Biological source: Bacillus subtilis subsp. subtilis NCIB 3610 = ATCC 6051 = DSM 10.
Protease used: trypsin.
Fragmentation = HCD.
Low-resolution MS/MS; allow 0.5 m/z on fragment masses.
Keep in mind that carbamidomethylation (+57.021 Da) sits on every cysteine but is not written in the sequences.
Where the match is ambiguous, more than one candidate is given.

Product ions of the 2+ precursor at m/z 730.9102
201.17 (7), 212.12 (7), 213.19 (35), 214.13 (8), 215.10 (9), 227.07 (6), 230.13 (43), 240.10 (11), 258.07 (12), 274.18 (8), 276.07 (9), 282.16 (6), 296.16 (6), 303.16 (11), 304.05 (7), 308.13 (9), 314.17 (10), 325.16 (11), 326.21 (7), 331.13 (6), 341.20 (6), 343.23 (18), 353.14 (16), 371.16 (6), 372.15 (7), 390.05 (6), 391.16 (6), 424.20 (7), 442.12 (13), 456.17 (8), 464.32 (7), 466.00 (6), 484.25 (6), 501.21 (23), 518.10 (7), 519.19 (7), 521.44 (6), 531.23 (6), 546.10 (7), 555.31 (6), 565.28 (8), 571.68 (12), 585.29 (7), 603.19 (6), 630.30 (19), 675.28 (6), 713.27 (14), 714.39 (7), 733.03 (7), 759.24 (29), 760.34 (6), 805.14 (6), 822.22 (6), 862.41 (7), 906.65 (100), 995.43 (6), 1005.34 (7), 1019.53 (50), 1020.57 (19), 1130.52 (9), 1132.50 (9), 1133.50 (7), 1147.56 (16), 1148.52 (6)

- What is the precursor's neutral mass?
  1459.806 Da = 2 × (m/z − 1.00728).

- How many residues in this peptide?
  Residue count: 12.

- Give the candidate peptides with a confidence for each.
  VITQLFEENLVR
P(correct): 99%

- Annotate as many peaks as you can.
  y7+ (906.65), y8+ (1019.53), b2+ (213.19), y6+ (759.24), y4+ (501.21), y5+ (630.30), y8+ iso1 (1020.57), y9+ (1147.56), b4+ (442.12), b3+ (314.17), y9-NH3+ (1130.52), y2+ (274.18), b4-H2O+ (424.20), y4-NH3+ (484.25), b5+ (555.31), y6+ iso1 (760.34), y9+ iso1 (1148.52), b3-H2O+ (296.16)

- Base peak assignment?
  Peak m/z 906.65 -> y7+: the last 7 residues (FEENLVR), charge 1+.

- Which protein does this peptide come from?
  DNA ligase (ligA, O31498), residues 453 to 464.

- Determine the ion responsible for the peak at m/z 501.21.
  m/z 501.21 = y4+; the last 4 residues (NLVR), charge 1+.